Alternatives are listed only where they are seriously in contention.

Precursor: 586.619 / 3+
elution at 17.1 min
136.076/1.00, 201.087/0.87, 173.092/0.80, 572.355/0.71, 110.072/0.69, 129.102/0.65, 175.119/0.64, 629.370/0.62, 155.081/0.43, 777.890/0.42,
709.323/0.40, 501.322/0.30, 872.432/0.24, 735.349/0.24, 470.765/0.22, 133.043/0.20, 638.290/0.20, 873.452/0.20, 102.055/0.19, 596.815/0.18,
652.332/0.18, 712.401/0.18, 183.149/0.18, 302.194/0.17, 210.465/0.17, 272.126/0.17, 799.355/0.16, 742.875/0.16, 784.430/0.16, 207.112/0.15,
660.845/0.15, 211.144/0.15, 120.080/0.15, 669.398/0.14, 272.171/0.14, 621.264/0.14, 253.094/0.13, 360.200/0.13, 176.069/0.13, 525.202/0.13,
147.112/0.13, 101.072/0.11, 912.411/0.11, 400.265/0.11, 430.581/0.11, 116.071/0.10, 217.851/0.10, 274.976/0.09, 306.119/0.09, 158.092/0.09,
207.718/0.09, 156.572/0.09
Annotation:
  110.072 H immonium
  133.043 C(cam) immonium
  158.092 y1-NH3
  175.119 y1
  272.171 y2
  400.265 y3
  501.322 y4
  525.202 b5
  572.355 y5
  621.264 b6-NH3
  629.370 y6
  638.290 b6
  709.323 b7
Top candidate: SNHDALALC[+57.0215]M[+15.9949]GATKPR [secure, 99%]
Mods: carbamidomethylation on C9 and oxidation on M10 | Formula: C71H120N24O24S2 | Bonds covered: 9 of 15 | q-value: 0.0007 | Protein match: Synthase of glutamate synthase (GltD, B7FZB0) | Protein positions: 300-315 | Residues the ladder does not order: S1-A5, L8-M10

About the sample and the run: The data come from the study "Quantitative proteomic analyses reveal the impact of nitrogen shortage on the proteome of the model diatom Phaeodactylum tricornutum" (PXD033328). The sample was sourced from Phaeodactylum tricornutum. 20 µg protein stacked in NuPAGE gel, in-gel trypsin digestion, tip-based strong cation exchange into 4 fractions, C18 desalting; nanoLC (Reprosil C18, 140 min gradient) on Q Exactive HF, data-dependent MS/MS. Conditions of this sample: strain: Pt1 CCMP2561; material: cells; time: 7 days. Peptides were produced with trypsin as the protease. Instrument = Q Exactive HF; fragmentation = HCD.